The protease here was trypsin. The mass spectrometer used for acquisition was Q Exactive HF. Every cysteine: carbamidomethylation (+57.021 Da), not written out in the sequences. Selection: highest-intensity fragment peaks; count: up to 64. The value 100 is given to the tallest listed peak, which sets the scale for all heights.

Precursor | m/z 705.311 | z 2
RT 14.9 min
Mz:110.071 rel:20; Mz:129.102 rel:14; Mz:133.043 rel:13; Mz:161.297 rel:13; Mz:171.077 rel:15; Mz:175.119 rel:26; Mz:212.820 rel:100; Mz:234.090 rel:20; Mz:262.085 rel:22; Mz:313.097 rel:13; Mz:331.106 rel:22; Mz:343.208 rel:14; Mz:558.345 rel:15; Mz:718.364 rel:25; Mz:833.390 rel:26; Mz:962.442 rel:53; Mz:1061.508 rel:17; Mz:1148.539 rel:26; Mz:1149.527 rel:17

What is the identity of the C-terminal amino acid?
R = arginine.

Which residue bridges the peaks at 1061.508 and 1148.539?
Subtraction gives 87.031, which matches the residue mass of serine (S) (87.032).

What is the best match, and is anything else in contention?
CTSVEDCKSPAR (99%)

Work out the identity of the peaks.
133.043	a(1)
175.119	y(1)
234.090	a(2)
262.085	b(2)
331.106	b(3)-H2O
343.208	y(3)
558.345	y(5)
718.364	y(6)
833.390	y(7)
962.442	y(8)
1061.508	y(9)
1148.539	y(10)

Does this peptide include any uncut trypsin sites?
n = 1; after K8.

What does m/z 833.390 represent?
What appears at m/z 833.390 is y(7), namely the last 7 residues (DCKSPAR), charge 1+.